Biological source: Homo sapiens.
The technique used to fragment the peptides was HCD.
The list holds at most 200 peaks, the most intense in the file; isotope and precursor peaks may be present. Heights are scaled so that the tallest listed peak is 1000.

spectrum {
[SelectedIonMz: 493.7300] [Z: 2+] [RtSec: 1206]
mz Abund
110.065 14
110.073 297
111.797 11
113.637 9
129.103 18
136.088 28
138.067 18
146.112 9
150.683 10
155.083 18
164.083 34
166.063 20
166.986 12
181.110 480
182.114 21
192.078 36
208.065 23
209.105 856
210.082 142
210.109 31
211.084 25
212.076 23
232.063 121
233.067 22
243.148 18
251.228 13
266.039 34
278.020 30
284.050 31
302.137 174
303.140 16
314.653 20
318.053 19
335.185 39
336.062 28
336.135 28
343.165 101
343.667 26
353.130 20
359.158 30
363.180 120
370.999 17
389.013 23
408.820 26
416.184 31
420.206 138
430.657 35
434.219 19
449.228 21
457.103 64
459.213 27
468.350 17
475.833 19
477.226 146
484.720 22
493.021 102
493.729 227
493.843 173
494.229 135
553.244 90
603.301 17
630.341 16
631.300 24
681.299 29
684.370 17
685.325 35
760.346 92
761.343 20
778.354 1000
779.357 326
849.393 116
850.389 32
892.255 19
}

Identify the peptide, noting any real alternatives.
  HAPGAHGGPGE	near certain, 99%

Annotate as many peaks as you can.
302.137 -> y3, 359.158 -> y4, 416.184 -> y5, 553.244 -> y6, 681.299 -> y8, 778.354 -> y9, 849.393 -> y10, 209.105 -> b2, 363.180 -> b4, 434.219 -> b5, 314.653 -> b7++, 685.325 -> b8, 343.165 -> b8++, 420.206 -> b10++, 760.346 -> y9-H2O, 181.110 -> a2, 335.185 -> a4, 484.720 -> precursor-H2O++, 493.729 -> precursor++, 155.083 -> internal PG, 477.226 -> internal PGAHGG, 110.073 -> imm(H), 182.114 -> a2 isotope, 210.109 -> b2 isotope, 303.140 -> y3 isotope, 343.667 -> b8++ isotope, 494.229 -> precursor++ isotope, 761.343 -> y9-H2O isotope, 779.357 -> y9 isotope, 850.389 -> y10 isotope

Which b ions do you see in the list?
b2, b4, b5, b7, b8 and b10.

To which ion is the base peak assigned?
Peak m/z 778.354 -> y9: the last 9 residues (PGAHGGPGE), charge 1+.

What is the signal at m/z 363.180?
The peak at m/z 363.180 is assigned to b4, which represents the first 4 residues (HAPG), charge 1+.

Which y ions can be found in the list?
y3, y4, y5, y6, y8, y9 and y10.